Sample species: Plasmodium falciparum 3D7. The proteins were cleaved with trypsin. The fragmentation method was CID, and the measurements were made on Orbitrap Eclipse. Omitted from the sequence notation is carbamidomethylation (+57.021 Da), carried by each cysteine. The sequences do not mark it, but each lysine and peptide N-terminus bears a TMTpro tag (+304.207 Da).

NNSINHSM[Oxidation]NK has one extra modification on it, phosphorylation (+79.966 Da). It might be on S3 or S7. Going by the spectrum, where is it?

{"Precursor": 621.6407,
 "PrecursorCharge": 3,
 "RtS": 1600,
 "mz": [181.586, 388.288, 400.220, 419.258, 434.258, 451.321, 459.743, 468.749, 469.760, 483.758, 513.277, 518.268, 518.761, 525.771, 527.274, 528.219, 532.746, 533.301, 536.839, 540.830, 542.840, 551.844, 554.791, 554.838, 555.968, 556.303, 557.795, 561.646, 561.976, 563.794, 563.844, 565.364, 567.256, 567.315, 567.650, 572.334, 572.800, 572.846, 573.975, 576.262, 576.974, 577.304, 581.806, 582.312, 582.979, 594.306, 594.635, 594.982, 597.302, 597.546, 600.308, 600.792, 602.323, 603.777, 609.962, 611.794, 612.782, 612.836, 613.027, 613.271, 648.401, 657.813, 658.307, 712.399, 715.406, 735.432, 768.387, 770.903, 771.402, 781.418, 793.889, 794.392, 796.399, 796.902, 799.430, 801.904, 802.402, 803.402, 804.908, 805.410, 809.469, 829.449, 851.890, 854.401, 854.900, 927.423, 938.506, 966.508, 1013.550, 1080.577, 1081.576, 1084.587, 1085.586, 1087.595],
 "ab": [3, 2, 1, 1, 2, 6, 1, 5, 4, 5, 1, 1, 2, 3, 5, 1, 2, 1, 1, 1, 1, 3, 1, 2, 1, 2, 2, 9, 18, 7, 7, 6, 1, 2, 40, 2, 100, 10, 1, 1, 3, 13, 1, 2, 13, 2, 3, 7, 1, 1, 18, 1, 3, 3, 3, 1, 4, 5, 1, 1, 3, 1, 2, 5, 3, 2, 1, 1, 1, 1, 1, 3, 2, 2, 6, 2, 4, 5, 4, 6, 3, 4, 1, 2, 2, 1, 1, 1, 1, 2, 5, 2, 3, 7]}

S3 fits y5^2 at 468.749, y6^2 at 525.771 and y4 at 799.430; the alternative, S7, fails to. S3 bears the modification, and the peptide is NNS[Phospho]INHSM[Oxidation]NK.

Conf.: 99%
Fragment matches:
mz,ion
451.321,y1
565.364,y2
712.399,y3
799.430,y4
400.220,y4^2
468.749,y5^2
525.771,y6^2
582.312,y7^2
419.258,b1
533.301,b2
927.423,b5
532.746,b6^2
576.262,b7^2
648.401,y3-64
735.432,y4-64
781.418,y4-18
459.743,y5-18^2
602.323,b3-98
715.406,b4-98
829.449,b5-98
966.508,b6-98
483.758,b6-98^2
527.274,b7-98^2
567.256,b7-18^2
600.792,b8-98^2
657.813,b9-98^2
600.308,parent-64^3